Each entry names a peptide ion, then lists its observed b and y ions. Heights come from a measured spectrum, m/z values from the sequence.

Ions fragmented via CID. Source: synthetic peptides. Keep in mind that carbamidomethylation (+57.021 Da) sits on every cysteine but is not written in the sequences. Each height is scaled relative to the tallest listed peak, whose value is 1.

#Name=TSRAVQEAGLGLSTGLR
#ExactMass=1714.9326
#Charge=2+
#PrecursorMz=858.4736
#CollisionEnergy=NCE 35
# peak_mz	relative abundance	Ion
288.203	0.014	y2
345.188	0.118	b3
345.224	0.118	y3
416.225	0.052	b4
422.220	0.010	b8++
437.261	0.015	y9++
446.272	0.062	y4
472.780	0.011	y10++
507.272	0.022	b10++
515.294	0.070	b5
533.304	0.126	y5
535.783	0.016	b11++
537.301	0.018	y11++
592.325	0.026	b12++
601.330	0.006	y12++
643.352	0.120	b6
646.388	0.087	y6
686.365	0.084	b14++
686.383	0.084	y14++
703.410	0.307	y7
764.434	0.163	y15++
771.418	0.050	b16++
772.395	0.524	b7
807.950	0.170	y16++
816.494	0.164	y8
843.432	0.407	b8
873.515	0.376	y9
900.453	0.104	b9
944.552	1.000	y10
1013.537	0.210	b10
1070.559	0.137	b11
1073.595	0.382	y11
1183.643	0.314	b12
1201.654	0.424	y12
1270.675	0.108	b13
1300.722	0.265	y13
1371.723	0.442	b14
1371.759	0.442	y14
1428.744	0.083	b15
1541.828	0.250	b16

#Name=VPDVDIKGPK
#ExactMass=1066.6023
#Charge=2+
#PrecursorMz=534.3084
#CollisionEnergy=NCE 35
# peak_mz	relative abundance	Ion
197.128	0.014	b2
244.166	0.003	y2
301.187	0.031	y3
312.155	0.030	b3
329.200	0.002	y6++
378.734	0.011	y7++
384.219	0.003	b7++
411.224	0.016	b4
429.282	0.010	y4
436.248	0.081	y8++
461.256	0.001	b9++
484.774	1.000	y9++
526.251	0.046	b5
542.366	0.028	y5
639.335	0.016	b6
657.393	0.064	y6
756.461	0.053	y7
767.430	0.021	b7
824.451	0.004	b8
871.488	0.113	y8
921.504	0.003	b9
968.541	0.038	y9

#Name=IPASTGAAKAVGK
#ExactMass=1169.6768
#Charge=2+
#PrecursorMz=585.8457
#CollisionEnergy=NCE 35
# peak_mz	relative abundance	Ion
204.134	0.030	y2
211.144	0.022	b2
282.181	0.023	b3
287.190	0.001	y6++
303.203	0.020	y3
322.708	0.001	y7++
351.219	0.011	y8++
369.213	0.018	b4
374.240	0.036	y4
399.229	0.003	b9++
401.743	0.009	y9++
434.748	0.013	b10++
445.259	0.047	y10++
470.261	0.030	b5
480.777	0.064	y11++
484.282	0.015	b11++
502.335	0.034	y5
512.793	0.012	b12++
527.282	0.006	b6
529.304	1.000	y12++
573.372	0.035	y6
598.320	0.008	b7
644.409	0.032	y7
669.357	0.016	b8
701.430	0.134	y8
797.452	0.027	b9
802.478	0.087	y9
868.489	0.025	b10
889.510	0.120	y10
960.547	0.141	y11
967.557	0.090	b11
1024.579	0.022	b12
1057.600	0.027	y12

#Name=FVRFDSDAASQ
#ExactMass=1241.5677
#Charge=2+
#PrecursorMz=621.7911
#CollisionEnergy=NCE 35
# peak_mz	relative abundance	Ion
234.108	0.370	y2
247.144	0.016	b2
305.146	0.084	y3
333.174	0.001	b5++
376.183	0.035	y4
376.690	0.035	b6++
403.245	0.105	b3
434.203	0.005	b7++
469.722	0.031	b8++
491.210	0.049	y5
548.757	0.218	b10++
550.314	0.031	b4
578.242	0.061	y6
665.341	0.125	b5
693.269	0.013	y7
752.373	0.067	b6
840.337	0.081	y8
867.400	0.201	b7
938.437	0.447	b8
996.438	0.062	y9
1009.474	1.000	b9
1096.506	0.770	b10

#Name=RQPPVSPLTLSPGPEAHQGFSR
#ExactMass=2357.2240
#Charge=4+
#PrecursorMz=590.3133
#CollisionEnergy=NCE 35
# peak_mz	relative abundance	Ion
175.119	0.019	y1
191.614	0.007	b3++
205.113	0.006	y3++
240.140	0.021	b4++
244.458	0.018	y6+++
262.151	0.028	y2
268.137	0.007	y7+++
285.167	0.040	b2
289.674	0.021	b5++
311.151	0.010	y8+++
333.190	0.080	b6++
343.502	0.016	y9+++
362.509	0.016	y10+++
366.183	0.010	y6++
382.220	0.038	b3
394.860	0.134	y11+++
401.701	0.048	y7++
409.219	0.026	y3
438.259	0.148	b8++
461.565	0.111	y13+++
466.223	0.151	y8++
466.241	0.151	y4
479.272	0.010	b4
488.782	0.311	b9++
495.248	0.189	y14+++
514.749	0.278	y9++
543.260	0.359	y10++
545.324	0.563	b10++
565.293	0.595	y16+++
578.341	0.369	b5
591.786	0.013	y11++
594.299	0.037	y5
594.304	0.037	y17+++
627.327	0.038	y18+++
631.671	0.025	b18+++
635.302	1.000	y12++
637.367	0.075	b12++
650.678	0.058	b19+++
665.373	0.401	b6
691.844	0.470	y13++
692.029	0.470	y20+++
714.404	0.053	b14++
728.711	0.048	b21+++
731.358	0.159	y6
734.715	0.061	y21+++
742.368	0.449	y14++
762.426	0.074	b7
778.925	0.117	b15++
798.910	0.065	y15++
802.395	0.113	y7
814.444	0.033	b16++
847.436	0.075	y16++
875.510	0.067	b8
890.952	0.017	y17++
931.438	0.038	y8
940.487	0.009	y18++
975.513	0.008	b19++
976.557	0.029	b9
1028.491	0.023	y9
1037.539	0.002	y20++
1085.512	0.020	y10
1089.641	0.009	b10
1092.563	0.003	b21++
1176.674	0.017	b11
1182.565	0.004	y11
1269.597	0.004	y12
1330.748	0.002	b13

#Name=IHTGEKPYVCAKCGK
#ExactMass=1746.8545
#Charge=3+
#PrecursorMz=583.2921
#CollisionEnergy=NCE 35
# peak_mz	relative abundance	Ion
182.586	0.001	y3++
204.134	0.006	y2
205.113	0.003	b4++
251.150	0.233	b2
269.635	0.001	b5++
333.682	0.001	b6++
352.198	0.030	b3
362.167	0.001	y6++
364.165	0.035	y3
382.208	0.001	b7++
409.219	0.001	b4
411.702	0.003	y7++
463.740	0.003	b8++
492.260	0.006	y4
493.233	0.008	y8++
513.274	0.008	b9++
538.262	0.023	b5
541.760	0.057	y9++
593.290	0.010	b10++
628.808	0.006	b11++
666.357	0.009	b6
670.328	0.002	y11++
692.856	0.017	b12++
698.839	0.235	y12++
723.328	0.015	y6
749.363	1.000	y13++
763.410	0.007	b7
772.871	0.007	b13++
801.382	0.059	b14++
817.893	0.016	y14++
822.396	0.010	y7
926.473	0.002	b8
985.459	0.002	y8
1025.542	0.001	b9
1082.512	0.021	y9
1210.607	0.002	y10

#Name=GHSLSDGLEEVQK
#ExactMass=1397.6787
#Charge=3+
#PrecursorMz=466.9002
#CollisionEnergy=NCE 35
# peak_mz	relative abundance	Ion
138.089	0.001	y2++
141.563	0.001	b3++
147.113	0.076	y1
187.624	0.006	y3++
195.088	0.007	b2
198.106	0.002	b4++
241.622	0.011	b5++
252.145	0.008	y4++
275.171	0.061	y2
282.120	0.004	b3
299.135	0.030	b6++
316.666	0.131	y5++
327.646	0.045	b7++
373.208	0.108	y6++
374.240	0.123	y3
384.188	0.871	b8++
395.204	0.019	b4
401.719	0.111	y7++
448.709	0.217	b9++
459.232	0.008	y8++
482.236	0.023	b5
502.748	0.010	y9++
503.282	0.324	y4
513.230	0.067	b10++
559.290	0.008	y10++
562.765	0.153	b11++
597.263	0.074	b6
602.806	0.006	y11++
626.794	0.523	b12++
632.325	1.000	y5
654.284	0.201	b7
671.336	0.006	y12++
745.409	0.028	y6
767.368	0.124	b8
802.430	0.012	y7
896.411	0.007	b9
917.457	0.001	y8
1004.490	0.001	y9
1025.453	0.008	b10
1124.522	0.001	b11

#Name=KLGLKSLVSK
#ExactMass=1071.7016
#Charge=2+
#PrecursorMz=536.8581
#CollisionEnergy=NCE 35
# peak_mz	relative abundance	Ion
234.145	0.174	y2
242.186	0.108	b2
267.168	0.003	y5++
270.697	0.005	b5++
299.208	0.019	b3
314.213	0.007	b6++
331.216	0.013	y6++
333.213	0.067	y3
370.755	0.010	b7++
387.758	0.017	y7++
412.292	0.096	b4
416.269	0.103	y8++
420.289	0.021	b8++
446.297	0.031	y4
463.805	0.073	b9++
472.811	1.000	y9++
540.387	0.023	b5
627.419	0.021	b6
661.424	0.148	y6
740.503	0.080	b7
774.508	0.038	y7
831.530	0.605	y8
839.571	0.358	b8
926.603	0.216	b9
944.614	0.430	y9

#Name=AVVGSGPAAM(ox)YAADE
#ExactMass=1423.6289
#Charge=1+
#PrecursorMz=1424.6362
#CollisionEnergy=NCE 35
# peak_mz	relative abundance	Ion
405.162	0.005	y4
471.256	0.005	b6
568.225	0.040	y5
568.309	0.040	b7
639.346	0.065	b8
710.383	0.148	b9
715.260	0.126	y6
786.297	0.138	y7
857.335	0.271	y8
857.419	0.271	b10
954.387	0.467	y9
1011.409	0.586	y10
1020.482	0.292	b11
1091.519	0.578	b12
1098.441	0.328	y11
1155.462	1.000	y12
1162.556	0.497	b13
1254.531	0.702	y13
1277.583	0.725	b14
1353.599	0.008	y14

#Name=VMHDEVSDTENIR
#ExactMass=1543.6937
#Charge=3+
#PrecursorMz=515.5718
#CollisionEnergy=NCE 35
# peak_mz	relative abundance	Ion
175.119	0.091	y1
184.591	0.002	b3++
231.116	0.067	b2
242.105	0.004	b4++
266.148	0.018	y4++
288.203	0.136	y2
306.626	0.043	b5++
316.672	0.304	y5++
356.160	0.381	b6++
368.175	0.051	b3
374.185	0.288	y6++
399.676	0.408	b7++
402.246	0.806	y3
417.701	0.500	y7++
457.190	0.775	b8++
467.235	0.049	y8++
483.202	0.050	b4
507.713	0.471	b9++
531.289	0.819	y4
572.235	0.322	b10++
589.270	0.013	y10++
612.245	0.364	b5
629.256	0.174	b11++
632.336	0.617	y5
657.800	0.023	y11++
685.798	0.100	b12++
711.313	1.000	b6
723.320	0.020	y12++
747.363	0.408	y6
798.345	0.384	b7
834.395	0.256	y7
913.372	0.213	b8
933.464	0.006	y8
1014.420	0.034	b9
1062.506	0.001	y9
1143.462	0.003	b10
1257.505	0.002	b11